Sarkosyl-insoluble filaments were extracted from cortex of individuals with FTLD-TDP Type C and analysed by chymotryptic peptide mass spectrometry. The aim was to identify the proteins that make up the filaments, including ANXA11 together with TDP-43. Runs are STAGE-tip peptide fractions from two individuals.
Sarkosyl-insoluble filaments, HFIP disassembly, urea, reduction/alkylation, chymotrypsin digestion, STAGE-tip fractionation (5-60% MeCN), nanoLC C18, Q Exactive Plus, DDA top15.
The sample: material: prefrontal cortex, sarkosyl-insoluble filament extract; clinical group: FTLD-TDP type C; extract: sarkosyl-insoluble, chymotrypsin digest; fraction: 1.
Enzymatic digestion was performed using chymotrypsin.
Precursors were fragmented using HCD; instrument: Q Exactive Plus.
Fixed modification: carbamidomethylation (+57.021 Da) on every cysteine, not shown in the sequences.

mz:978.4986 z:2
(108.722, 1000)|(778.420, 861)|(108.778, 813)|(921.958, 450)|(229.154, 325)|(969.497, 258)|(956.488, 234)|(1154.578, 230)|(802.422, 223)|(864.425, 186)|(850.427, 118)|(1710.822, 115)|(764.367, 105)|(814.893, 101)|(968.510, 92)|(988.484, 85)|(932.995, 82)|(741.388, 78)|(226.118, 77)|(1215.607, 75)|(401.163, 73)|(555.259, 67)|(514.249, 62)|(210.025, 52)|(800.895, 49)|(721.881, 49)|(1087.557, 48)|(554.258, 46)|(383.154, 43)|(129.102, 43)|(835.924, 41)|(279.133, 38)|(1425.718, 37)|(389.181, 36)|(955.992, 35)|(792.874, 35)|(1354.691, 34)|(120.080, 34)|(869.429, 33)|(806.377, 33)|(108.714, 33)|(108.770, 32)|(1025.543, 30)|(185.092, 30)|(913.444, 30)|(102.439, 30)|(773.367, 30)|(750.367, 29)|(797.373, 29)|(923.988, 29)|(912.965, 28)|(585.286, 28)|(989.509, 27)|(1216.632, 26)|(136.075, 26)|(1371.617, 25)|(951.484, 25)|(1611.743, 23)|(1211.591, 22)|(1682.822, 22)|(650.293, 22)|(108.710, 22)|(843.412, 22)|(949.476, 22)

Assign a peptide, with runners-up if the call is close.
- (ac)-AATDIARQVGEGCRTVPL (prob. 0.99)

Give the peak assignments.
y2 +PL (229.154), y7 (802.422), y9 +GE (988.484), y10 +V (1087.557), y11 +Q (1215.607), y13^2+ +AR (721.881), y14^2+ +I (778.420), y15^2+ +D (835.924), b2 +(ac)-AA (185.092), b4 +TD (401.163), b5 +I (514.249), b6 +A (585.286), b7 +R (741.388), b9 +QV (968.510), b10 +G (1025.543), b11 +E (1154.578), b12 +G (1211.591), b13 +C (1371.617), b14^2+ +R (764.367), b15^2+ +T (814.893), b16^2+ +V (864.425), y8-H2O (913.444), y12-NH3 (1354.691), y13-NH3 (1425.718), b4-H2O (383.154), b9-NH3 (951.484), b15-NH3 (1611.743), b15-NH3^2+ (806.377), b16-NH3 (1710.822), p-H2O^2+ (969.497)

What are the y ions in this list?
y2, y7, y9, y10, y11, y13, y14 and y15.

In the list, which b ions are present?
b2, b4, b5, b6, b7, b9, b10, b11, b12, b13, b14, b15 and b16.

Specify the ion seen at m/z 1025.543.
mz=1025.543; ion=b10; description=the first 10 residues (AATDIARQVG), charge 1+

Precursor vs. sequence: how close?
By calculation the m/z is 978.5020, which means an error of -3.5 ppm.